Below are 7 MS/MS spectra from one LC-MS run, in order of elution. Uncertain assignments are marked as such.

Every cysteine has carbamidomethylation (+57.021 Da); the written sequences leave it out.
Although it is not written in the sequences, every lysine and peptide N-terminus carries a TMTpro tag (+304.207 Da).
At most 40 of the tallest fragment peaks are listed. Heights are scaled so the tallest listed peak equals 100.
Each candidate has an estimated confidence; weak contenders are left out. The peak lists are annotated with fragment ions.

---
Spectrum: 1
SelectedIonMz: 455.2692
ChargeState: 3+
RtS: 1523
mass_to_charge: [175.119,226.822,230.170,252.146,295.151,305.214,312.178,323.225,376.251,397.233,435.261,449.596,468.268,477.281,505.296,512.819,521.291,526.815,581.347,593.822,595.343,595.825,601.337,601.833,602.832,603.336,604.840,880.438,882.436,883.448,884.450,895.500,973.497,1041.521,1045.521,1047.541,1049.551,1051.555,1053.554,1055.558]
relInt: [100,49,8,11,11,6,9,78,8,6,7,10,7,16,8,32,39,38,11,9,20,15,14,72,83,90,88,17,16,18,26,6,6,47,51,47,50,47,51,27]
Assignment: no reliable match

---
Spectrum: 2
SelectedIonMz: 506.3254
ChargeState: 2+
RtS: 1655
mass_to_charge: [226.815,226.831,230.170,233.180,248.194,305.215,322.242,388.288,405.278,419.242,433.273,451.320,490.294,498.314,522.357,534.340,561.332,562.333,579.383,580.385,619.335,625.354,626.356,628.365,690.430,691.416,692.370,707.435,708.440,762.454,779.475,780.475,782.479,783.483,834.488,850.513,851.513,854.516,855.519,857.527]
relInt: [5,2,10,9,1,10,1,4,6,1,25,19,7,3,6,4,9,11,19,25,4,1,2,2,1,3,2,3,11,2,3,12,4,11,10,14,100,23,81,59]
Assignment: not identified

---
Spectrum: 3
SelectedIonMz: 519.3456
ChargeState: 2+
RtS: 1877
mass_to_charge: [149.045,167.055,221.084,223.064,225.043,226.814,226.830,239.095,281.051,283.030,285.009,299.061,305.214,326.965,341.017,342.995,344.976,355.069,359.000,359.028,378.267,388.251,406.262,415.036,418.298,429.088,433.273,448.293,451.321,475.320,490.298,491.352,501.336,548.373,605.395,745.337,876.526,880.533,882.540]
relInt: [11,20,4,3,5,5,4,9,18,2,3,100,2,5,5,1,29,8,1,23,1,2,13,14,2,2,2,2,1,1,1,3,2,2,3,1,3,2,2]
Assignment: not identified

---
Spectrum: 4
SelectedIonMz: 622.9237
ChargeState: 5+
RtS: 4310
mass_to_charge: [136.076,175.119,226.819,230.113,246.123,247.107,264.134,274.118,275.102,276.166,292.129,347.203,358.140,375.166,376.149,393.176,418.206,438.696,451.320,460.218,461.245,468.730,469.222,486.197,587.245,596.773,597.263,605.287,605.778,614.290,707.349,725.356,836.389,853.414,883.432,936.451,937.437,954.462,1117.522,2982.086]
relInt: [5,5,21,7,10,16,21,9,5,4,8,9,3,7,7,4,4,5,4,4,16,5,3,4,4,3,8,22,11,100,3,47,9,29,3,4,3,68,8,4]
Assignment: unassigned

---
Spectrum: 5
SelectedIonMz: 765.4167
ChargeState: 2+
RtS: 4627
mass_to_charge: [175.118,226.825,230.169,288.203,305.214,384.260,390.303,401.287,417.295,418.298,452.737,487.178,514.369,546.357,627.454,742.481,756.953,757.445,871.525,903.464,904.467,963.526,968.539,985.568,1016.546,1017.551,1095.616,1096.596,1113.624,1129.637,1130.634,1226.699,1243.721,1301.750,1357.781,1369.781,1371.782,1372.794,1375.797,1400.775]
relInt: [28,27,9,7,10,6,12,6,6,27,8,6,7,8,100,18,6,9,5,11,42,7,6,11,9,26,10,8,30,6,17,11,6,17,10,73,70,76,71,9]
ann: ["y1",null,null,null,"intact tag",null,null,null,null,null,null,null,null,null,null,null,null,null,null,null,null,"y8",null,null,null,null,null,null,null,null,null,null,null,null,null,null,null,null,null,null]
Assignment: FDEAIVNYVR
Chance of being right: 0.50
Other candidates: LCFMLCLLR [0.10]; something else [0.40]
The fragments do not clearly separate these candidates.
Probable second peptide in the scan: IQNEDLIILR/2 at m/z 765.96, with y2 288.203, y3 401.287, y4 514.369, b2 546.357, y5 627.454, y6 742.481, y7 871.525, b5 904.467, y8 985.568, b6 1017.551, y9 1113.624, b7 1130.634, b8 1243.721

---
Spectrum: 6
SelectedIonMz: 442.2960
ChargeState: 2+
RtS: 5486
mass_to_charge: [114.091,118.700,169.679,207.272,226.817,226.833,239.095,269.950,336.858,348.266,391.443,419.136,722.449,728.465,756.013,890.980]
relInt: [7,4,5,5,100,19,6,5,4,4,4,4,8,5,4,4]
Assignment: none found

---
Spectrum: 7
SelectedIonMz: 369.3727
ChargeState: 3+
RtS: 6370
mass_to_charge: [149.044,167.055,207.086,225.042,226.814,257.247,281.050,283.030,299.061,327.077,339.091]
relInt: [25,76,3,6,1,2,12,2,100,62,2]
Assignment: not identified

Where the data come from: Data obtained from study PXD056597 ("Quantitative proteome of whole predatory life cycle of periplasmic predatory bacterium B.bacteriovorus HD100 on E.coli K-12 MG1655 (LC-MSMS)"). Source organism: Bdellovibrio bacteriovorus HD100. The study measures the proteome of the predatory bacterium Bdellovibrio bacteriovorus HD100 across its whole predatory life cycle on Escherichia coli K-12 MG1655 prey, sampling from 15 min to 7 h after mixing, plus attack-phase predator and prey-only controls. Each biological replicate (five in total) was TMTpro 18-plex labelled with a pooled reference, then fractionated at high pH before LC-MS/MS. The sample: strain: HD100 and K-12 MG1655; material: cell pellet; genotype: wild type; medium: Ca/HEPES buffer. The proteins had been digested by trypsin. The data come from Orbitrap Fusion Lumos.